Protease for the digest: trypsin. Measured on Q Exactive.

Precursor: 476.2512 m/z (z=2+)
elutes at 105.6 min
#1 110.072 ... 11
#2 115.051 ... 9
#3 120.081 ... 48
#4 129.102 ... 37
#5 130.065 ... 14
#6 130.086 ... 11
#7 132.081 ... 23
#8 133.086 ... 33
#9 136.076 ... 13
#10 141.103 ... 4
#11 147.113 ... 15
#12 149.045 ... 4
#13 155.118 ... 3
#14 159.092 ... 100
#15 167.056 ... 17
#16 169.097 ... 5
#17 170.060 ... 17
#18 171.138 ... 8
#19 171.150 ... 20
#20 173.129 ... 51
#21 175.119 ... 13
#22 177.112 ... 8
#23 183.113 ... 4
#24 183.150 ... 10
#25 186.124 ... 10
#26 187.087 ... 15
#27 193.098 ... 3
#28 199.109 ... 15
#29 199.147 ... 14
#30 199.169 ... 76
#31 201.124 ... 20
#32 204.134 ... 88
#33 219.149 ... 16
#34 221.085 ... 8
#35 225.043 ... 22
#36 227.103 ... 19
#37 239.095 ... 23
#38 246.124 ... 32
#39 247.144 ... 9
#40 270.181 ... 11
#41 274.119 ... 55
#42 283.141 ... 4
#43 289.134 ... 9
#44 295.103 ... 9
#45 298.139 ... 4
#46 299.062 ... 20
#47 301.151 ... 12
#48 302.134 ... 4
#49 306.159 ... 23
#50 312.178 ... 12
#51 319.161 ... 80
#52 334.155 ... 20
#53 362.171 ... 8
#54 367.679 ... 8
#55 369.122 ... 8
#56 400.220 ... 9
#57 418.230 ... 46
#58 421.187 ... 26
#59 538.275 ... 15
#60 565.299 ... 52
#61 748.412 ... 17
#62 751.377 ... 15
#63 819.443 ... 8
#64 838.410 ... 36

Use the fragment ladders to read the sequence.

The precursor sits at m/z 476.2512 with charge 2+, so the neutral mass is 950.488 Da.

We read the y series from the C-terminus, starting from water plus a proton (19.018):
y1 147.113: +128.095 = K
y2 204.134: +57.021 = G
y3 319.161: +115.027 = D
y4 418.230: +99.069 = V
y5 565.299: +147.069 = F
y6 751.377: +186.078 = W
y7 838.410: +87.033 = S
Whole peptide (MH+) minus the last y ion: 113.09 = L/I

Calculated mass 950.486 Da; matched peptide ISWFVDGK. The steps do not tell L from I, so the letters chosen there are not shown by the ladders.

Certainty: 99%
Annotated peaks: 147.113 is y1+, 204.134 is y2+, 319.161 is y3+, 418.230 is y4+, 565.299 is y5+, 751.377 is y6+, 838.410 is y7+, 201.124 is b2+, 129.102 is y1-H2O+, 130.086 is y1-NH3+, 186.124 is y2-H2O+, 301.151 is y3-H2O+, 302.134 is y3-NH3+, 400.220 is y4-H2O+, 367.679 is y6-NH3++, 183.113 is b2-H2O+, 173.129 is a2+, 219.149 is int(FV-CO), 246.124 is int(SW-CO), 247.144 is int(FV), 274.119 is int(SW), 306.159 is int(WF-CO), 334.155 is int(WF), 362.171 is int(FVD), 421.187 is int(SWF), 120.081 is immonium F, 159.092 is immonium W